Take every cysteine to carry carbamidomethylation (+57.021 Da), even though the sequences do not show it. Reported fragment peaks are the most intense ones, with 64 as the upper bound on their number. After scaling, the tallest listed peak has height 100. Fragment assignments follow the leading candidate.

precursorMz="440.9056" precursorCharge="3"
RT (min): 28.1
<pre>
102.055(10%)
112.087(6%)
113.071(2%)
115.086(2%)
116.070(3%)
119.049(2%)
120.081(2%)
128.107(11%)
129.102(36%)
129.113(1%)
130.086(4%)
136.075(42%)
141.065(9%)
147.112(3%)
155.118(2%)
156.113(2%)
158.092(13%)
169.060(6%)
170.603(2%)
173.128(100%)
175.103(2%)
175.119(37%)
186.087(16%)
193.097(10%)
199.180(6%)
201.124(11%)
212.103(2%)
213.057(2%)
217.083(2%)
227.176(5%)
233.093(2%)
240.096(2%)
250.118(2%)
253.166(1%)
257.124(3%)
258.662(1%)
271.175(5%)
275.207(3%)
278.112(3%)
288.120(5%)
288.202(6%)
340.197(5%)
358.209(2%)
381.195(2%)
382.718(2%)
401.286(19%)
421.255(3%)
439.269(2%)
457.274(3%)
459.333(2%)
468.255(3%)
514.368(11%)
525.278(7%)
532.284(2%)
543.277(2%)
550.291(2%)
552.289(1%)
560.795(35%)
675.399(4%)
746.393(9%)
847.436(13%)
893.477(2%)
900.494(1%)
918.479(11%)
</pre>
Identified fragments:
y1 +R: 175.119
y3 +FV: 421.255
y8++: 468.255
y9++ +N: 525.278
y10++ +A: 560.795
b2 +SI: 201.124
y1-NH3: 158.092
y4-H2O: 532.284
y6-NH3: 746.393
y7-NH3: 847.436
y8-NH3: 918.479
a2: 173.128
internal AN: 186.087
internal ANA: 257.124
Imm-E: 102.055
Imm-R-NH3: 112.087
Imm-F: 120.081
Imm-R: 129.113
ID: SIANATGREFVR, near certain, 99%
Elemental formula: C56H93N19O18
Intensity explained: 54%
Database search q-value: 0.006
Observed mass: 1319.695 Da
Order taken from the database: S1-I2, A5-E9, F10-V11

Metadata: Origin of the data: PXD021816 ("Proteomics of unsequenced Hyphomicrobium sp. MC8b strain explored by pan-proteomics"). Source organism: Hyphomicrobium sp. MC8b. The sample: strain: MC8b; material: cells; medium: mineral minimal medium; time: exponential phase; genome: PRJEB40967. Digestion: trypsin. The spectra were recorded on Q Exactive HF.